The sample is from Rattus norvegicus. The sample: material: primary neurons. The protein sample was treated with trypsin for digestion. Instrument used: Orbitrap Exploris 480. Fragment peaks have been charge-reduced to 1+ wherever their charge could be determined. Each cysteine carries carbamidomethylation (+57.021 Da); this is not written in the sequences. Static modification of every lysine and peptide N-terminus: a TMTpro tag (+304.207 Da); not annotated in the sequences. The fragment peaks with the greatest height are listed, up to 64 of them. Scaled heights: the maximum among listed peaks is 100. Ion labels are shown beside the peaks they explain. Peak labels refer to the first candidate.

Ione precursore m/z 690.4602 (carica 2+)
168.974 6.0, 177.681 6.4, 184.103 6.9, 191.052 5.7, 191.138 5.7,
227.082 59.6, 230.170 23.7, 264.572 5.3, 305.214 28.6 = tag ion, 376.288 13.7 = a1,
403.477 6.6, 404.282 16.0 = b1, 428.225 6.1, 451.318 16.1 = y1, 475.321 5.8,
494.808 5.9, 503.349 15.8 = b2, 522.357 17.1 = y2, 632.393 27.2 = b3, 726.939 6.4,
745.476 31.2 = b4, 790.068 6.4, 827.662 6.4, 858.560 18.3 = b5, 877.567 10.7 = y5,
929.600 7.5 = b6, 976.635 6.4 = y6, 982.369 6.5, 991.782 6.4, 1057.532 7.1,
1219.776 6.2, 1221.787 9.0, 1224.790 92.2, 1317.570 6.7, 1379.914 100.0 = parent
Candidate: VVELLAK
How sure: near certain
Formula: C52[13C]14H116N10[15N]4O16
Precursor error: +1.0 ppm
Intensity explained: 51%
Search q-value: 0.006
Neutral mass: 1378.906 Da
Order not fixed by the main ion series: none